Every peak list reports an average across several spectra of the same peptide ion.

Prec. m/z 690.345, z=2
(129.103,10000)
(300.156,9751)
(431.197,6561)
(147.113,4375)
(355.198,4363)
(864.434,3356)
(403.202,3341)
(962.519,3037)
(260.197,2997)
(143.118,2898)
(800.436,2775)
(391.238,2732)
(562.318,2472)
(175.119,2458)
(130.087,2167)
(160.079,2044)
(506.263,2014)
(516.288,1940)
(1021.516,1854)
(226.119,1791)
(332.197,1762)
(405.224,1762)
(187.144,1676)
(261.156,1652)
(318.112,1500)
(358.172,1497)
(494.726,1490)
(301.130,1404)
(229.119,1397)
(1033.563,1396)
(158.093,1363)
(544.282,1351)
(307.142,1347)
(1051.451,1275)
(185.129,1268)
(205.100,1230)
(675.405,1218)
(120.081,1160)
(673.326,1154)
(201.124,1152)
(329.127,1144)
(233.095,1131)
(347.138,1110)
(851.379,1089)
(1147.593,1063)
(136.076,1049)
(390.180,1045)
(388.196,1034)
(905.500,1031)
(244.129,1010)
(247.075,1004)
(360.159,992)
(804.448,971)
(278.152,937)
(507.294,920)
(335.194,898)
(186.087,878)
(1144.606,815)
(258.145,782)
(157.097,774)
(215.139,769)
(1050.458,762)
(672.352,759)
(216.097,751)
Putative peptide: MTNAGTEIGVASTK
Match probability: 99%
Not ruled out: none found
PTMs: none; Monoisotopic mass: 1378.6762 Da; Matched intensity: 27%
Marked peaks:
147.11 y_1
335.19 y_3
562.32 y_6
675.41 y_7
804.45 y_8
905.50 y_9
962.52 y_10
1033.56 y_11
1147.59 y_12
233.10 b_2
347.14 b_3
129.10 y_1-H2O
130.09 y_1-NH3
329.13 b_3-H2O
205.10 a_2

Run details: Sample origin: Escherichia coli. The method of fragmentation was HCD.